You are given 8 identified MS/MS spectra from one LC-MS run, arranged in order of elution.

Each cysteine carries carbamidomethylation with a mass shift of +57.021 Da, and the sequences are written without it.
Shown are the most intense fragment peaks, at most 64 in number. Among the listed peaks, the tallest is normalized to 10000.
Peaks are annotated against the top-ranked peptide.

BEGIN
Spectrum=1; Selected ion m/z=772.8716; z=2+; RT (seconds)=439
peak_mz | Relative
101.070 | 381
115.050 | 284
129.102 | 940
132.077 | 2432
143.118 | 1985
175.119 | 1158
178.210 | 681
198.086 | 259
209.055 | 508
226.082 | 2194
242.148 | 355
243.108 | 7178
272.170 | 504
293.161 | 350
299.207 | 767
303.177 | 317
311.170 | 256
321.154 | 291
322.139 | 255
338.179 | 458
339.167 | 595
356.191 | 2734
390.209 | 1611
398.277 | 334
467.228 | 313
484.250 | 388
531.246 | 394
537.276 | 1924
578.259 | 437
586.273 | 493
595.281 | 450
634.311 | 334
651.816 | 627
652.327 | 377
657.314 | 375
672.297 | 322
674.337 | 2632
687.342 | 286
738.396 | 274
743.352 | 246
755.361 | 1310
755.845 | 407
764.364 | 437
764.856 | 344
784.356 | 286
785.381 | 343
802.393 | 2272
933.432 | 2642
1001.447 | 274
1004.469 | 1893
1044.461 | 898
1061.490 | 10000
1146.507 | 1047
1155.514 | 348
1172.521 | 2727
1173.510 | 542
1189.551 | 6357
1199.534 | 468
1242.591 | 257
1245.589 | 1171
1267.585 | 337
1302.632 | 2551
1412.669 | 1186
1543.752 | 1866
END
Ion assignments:
* 175.119 = y1
* 303.177 = y2
* 390.209 = y3
* 537.276 = y4
* 674.337 = y5
* 802.393 = y6
* 933.432 = y7
* 1004.469 = y8
* 1061.490 = y9
* 531.246 = y9(2+)
* 1189.551 = y10
* 595.281 = y10(2+)
* 1302.632 = y11
* 651.816 = y11(2+)
* 243.108 = b2
* 356.191 = b3
* 484.250 = b4
* 743.352 = b7
* 657.314 = y5-NH3
* 1044.461 = y9-NH3
* 1172.521 = y10-NH3
* 586.273 = y10-H2O(2+)
* 1412.669 = y12-H2O
* 226.082 = b2-NH3
* 338.179 = b3-H2O
* 339.167 = b3-NH3
* 764.364 = precursor-NH3(2+)
* 242.148 = internal QL
* 101.070 = Q immonium
Peptide matches: {"NQLQGAMQHFSQR": 0.99}
Mass error: -1.8 ppm; Neutral mass: 1543.729 Da

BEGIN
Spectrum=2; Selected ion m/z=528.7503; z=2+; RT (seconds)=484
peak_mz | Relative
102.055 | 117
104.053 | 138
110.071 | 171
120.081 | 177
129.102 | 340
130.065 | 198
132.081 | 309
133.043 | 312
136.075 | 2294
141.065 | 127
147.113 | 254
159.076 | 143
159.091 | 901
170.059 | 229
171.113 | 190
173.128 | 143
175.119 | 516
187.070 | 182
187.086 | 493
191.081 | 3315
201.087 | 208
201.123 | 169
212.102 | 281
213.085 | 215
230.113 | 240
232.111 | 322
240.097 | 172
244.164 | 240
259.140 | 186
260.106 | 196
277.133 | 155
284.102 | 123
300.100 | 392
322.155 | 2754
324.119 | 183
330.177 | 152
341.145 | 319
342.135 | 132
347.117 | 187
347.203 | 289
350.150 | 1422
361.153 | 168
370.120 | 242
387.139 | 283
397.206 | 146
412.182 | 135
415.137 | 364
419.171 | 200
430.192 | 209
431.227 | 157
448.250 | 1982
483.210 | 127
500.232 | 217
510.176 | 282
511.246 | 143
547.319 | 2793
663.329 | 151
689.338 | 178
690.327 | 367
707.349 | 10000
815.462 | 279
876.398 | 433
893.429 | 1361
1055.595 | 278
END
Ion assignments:
* 175.119 = y1
* 347.203 = y3
* 448.250 = y4
* 547.319 = y5
* 707.349 = y6
* 893.429 = y7
* 350.150 = b2
* 510.176 = b3
* 259.140 = y2-NH3
* 330.177 = y3-NH3
* 431.227 = y4-NH3
* 689.338 = y6-H2O
* 690.327 = y6-NH3
* 876.398 = y7-NH3
* 322.155 = a2
* 173.128 = internal VT-CO
* 201.123 = internal VT
* 232.111 = internal CV-CO
* 260.106 = internal CV
* 347.117 = internal WC
* 361.153 = internal CVT
* 133.043 = C(cam) immonium
* 136.075 = Y immonium
* 159.091 = W immonium
Peptide matches: {"YWCVTATR": 0.99}
Mass error: +0.2 ppm; Neutral mass: 1055.486 Da

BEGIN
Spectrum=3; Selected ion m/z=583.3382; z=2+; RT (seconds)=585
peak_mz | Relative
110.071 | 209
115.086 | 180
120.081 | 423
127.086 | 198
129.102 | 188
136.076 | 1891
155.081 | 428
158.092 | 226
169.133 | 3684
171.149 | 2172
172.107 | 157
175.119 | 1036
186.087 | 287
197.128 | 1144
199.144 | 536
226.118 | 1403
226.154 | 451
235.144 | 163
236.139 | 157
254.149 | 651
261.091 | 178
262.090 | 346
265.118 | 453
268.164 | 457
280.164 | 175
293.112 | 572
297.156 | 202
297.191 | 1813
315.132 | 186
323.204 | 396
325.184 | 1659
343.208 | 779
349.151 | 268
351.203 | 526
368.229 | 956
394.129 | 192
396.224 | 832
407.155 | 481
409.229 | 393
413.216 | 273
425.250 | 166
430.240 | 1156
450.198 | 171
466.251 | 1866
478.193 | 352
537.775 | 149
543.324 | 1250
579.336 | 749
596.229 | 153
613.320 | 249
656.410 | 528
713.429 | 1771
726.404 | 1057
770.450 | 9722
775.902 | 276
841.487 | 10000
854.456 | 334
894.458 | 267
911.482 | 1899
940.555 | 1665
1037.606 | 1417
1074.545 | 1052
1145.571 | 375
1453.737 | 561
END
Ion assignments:
* 175.119 = y1
* 343.208 = y3
* 430.240 = y4
* 543.324 = y5
* 656.410 = y6
* 713.429 = y7
* 770.450 = y8
* 841.487 = y9
* 940.555 = y10
* 1037.606 = y11
* 226.118 = b3
* 325.184 = b4
* 396.224 = b5
* 158.092 = y1-NH3
* 413.216 = y4-NH3
* 297.191 = a4
* 368.229 = a5
* 127.086 = internal GP-CO
* 155.081 = internal GP
* 169.133 = internal PV-CO
* 186.087 = internal AGG
* 197.128 = internal PV
* 254.149 = internal GPV
* 268.164 = internal PVA
Peptide matches: {"AGPVAGGLLSPAR": 0.99}
Mass error: +0.3 ppm; Neutral mass: 1164.662 Da

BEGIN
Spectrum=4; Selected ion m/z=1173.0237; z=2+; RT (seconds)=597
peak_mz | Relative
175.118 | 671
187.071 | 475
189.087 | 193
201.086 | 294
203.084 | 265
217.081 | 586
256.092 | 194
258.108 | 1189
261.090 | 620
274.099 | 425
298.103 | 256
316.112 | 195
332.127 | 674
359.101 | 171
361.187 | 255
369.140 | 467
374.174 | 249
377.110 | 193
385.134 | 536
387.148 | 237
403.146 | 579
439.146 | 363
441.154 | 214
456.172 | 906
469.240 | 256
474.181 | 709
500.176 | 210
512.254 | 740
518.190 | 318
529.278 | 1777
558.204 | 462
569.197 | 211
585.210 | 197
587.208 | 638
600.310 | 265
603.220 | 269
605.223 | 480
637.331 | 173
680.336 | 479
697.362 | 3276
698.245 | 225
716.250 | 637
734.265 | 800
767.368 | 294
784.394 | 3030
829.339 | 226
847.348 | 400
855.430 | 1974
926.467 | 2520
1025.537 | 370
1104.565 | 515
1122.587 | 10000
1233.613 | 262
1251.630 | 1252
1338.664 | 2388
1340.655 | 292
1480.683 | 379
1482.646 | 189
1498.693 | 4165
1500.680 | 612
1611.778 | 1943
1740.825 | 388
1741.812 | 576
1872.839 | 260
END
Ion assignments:
* 175.118 = y1
* 600.310 = y6
* 697.362 = y7
* 784.394 = y8
* 855.430 = y9
* 926.467 = y10
* 1025.537 = y11
* 1122.587 = y12
* 1251.630 = y13
* 1338.664 = y14
* 1498.693 = y15
* 1611.778 = y16
* 1740.825 = y17
* 217.081 = b2
* 274.099 = b3
* 403.146 = b4
* 474.181 = b5
* 605.223 = b6
* 734.265 = b7
* 847.348 = b8
* 680.336 = y7-NH3
* 767.368 = y8-NH3
* 1233.613 = y13-H2O
* 1480.683 = y15-H2O
* 256.092 = b3-H2O
* 385.134 = b4-H2O
* 456.172 = b5-H2O
* 587.208 = b6-H2O
* 716.250 = b7-H2O
* 829.339 = b8-H2O
* 189.087 = a2
* 187.071 = internal EG
* 201.086 = internal EA
* 203.084 = internal AM
* 258.108 = internal GEA
* 261.090 = internal ME
* 298.103 = internal EGE-H2O
* 316.112 = internal EGE
* 332.127 = internal EAM
* 359.101 = internal CSE-H2O
* 374.174 = internal MEI
* 377.110 = internal CSE
* 387.148 = internal EGEA
Peptide matches: {"SEGEAMEICSEPVAASPAPAGER": 0.99}
Mass error: +0.7 ppm; Neutral mass: 2344.033 Da

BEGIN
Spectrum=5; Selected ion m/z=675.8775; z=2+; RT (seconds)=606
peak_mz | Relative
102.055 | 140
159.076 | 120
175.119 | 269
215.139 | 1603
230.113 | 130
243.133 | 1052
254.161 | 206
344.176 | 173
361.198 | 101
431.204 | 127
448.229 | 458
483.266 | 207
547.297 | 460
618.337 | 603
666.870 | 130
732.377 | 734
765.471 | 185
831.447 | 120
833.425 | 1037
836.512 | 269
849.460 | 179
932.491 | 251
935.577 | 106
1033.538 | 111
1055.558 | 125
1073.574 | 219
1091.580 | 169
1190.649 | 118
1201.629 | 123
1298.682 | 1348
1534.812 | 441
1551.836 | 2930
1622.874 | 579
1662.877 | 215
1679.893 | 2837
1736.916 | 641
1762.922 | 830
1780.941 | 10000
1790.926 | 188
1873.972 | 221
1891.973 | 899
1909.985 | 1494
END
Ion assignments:
* 175.119 = y1
* 765.471 = y7
* 836.512 = y8
* 935.577 = y9
* 102.055 = a1
* 666.870 = precursor-H2O(2+)
Peptide matches: {"ENATVAHLVGALR": 0.90}
Mass error: -0.8 ppm; Neutral mass: 1349.740 Da

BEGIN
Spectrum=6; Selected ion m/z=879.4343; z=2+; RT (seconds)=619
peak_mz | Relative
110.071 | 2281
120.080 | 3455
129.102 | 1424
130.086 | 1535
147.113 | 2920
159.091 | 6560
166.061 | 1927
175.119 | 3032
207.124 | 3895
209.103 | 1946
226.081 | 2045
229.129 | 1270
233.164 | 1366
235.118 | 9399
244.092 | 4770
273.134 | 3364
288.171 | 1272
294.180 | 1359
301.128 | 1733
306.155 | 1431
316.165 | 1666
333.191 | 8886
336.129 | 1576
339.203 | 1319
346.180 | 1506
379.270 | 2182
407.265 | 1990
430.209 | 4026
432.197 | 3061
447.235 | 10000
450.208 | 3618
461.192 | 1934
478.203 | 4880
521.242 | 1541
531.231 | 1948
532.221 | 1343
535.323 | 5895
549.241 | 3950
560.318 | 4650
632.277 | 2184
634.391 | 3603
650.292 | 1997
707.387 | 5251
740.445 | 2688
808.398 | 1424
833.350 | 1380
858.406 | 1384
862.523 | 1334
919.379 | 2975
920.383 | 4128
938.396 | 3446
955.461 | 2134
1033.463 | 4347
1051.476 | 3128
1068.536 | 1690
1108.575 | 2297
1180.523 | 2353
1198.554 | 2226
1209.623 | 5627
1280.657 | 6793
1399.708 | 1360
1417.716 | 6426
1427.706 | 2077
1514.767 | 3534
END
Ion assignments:
* 147.113 = y1
* 333.191 = y2
* 447.235 = y3
* 560.318 = y4
* 707.387 = y5
* 1108.575 = y9
* 1209.623 = y10
* 1280.657 = y11
* 1417.716 = y12
* 1514.767 = y13
* 244.092 = b2
* 478.203 = b4
* 549.241 = b5
* 650.292 = b6
* 938.396 = b9
* 1051.476 = b10
* 1198.554 = b11
* 129.102 = y1-H2O
* 130.086 = y1-NH3
* 316.165 = y2-NH3
* 430.209 = y3-NH3
* 1399.708 = y12-H2O
* 226.081 = b2-H2O
* 531.231 = b5-H2O
* 632.277 = b6-H2O
* 833.350 = b8-H2O
* 920.383 = b9-H2O
* 461.192 = b9-NH3(2+)
* 1033.463 = b10-H2O
* 450.208 = a4
* 521.242 = a5
* 207.124 = internal PH-CO
* 209.103 = internal HA
* 235.118 = internal PH
* 273.134 = internal NW-CO
* 301.128 = internal NW
* 306.155 = internal PHA
* 110.071 = H immonium
* 120.080 = F immonium
* 159.091 = W immonium
Peptide matches: {"ENPHATSNSIFINWK": 0.99}
Mass error: +0.4 ppm; Neutral mass: 1756.854 Da

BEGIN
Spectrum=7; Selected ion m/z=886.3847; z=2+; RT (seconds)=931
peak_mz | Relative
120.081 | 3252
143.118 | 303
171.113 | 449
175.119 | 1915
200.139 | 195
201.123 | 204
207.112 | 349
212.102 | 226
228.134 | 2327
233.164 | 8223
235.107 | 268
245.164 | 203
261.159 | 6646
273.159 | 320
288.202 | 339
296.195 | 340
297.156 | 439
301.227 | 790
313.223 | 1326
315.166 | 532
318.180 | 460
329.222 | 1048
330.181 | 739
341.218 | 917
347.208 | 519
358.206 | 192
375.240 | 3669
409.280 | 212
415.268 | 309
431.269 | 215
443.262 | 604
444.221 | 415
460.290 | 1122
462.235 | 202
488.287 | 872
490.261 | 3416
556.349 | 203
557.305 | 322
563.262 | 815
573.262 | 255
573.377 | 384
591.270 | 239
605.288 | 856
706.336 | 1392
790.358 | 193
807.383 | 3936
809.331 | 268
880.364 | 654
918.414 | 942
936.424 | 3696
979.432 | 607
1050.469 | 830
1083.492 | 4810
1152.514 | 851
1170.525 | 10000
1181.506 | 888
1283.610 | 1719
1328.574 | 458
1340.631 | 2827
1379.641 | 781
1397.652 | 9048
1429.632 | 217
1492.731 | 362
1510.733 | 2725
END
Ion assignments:
* 175.119 = y1
* 563.262 = y4
* 809.331 = y6
* 880.364 = y7
* 979.432 = y8
* 1050.469 = y9
* 1181.506 = y10
* 1328.574 = y11
* 1429.632 = y12
* 591.270 = b5
* 120.081 = F immonium
Peptide matches: {"MPNTFMAVAMDLCDR": 0.90}
Mass error: -0.7 ppm; Neutral mass: 1770.755 Da

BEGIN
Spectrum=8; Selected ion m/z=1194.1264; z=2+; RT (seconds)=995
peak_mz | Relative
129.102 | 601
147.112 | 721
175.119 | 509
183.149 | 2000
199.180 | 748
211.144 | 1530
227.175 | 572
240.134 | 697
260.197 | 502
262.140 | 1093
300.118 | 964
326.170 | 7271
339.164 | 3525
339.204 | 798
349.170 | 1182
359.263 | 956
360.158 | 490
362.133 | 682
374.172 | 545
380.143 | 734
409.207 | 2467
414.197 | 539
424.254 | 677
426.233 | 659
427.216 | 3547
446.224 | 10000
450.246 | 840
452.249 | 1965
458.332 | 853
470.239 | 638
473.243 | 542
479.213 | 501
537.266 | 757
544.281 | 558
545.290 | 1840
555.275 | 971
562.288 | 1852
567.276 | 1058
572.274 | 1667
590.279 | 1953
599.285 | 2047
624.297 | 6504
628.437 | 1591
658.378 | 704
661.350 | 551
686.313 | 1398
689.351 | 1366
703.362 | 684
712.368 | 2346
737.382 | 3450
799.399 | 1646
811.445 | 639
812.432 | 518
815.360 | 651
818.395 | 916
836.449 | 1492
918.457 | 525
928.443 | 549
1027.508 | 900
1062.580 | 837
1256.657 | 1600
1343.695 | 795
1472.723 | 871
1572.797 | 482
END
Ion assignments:
* 147.112 = y1
* 262.140 = y2
* 349.170 = y3
* 446.224 = y4
* 545.290 = y5
* 658.378 = y6
* 918.457 = y8
* 1256.657 = y12
* 1343.695 = y13
* 1472.723 = y14
* 227.175 = b2
* 129.102 = y1-H2O
* 199.180 = a2
* 240.134 = internal PAA
* 300.118 = internal PSD
* 326.170 = internal PLD
* 339.204 = internal PAAV
* 360.158 = internal VME
* 362.133 = internal DTY-H2O
* 374.172 = internal MEL
* 380.143 = internal DTY
* 427.216 = internal PLDT
* 470.239 = internal PAAVM
* 473.243 = internal VMEL
* 479.213 = internal DTYV
* 590.279 = internal PLDTY
* 599.285 = internal PAAVME
* 689.351 = internal PLDTYV
Peptide matches: {"LLPLDTYVESPAAVMELVPSDK": 0.99}
Mass error: +1.7 ppm; Neutral mass: 2386.238 Da

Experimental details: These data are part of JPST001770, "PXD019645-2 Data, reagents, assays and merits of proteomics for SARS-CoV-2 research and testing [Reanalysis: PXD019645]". Digestion was done with trypsin. What were the spectra measured on? Orbitrap Fusion Lumos.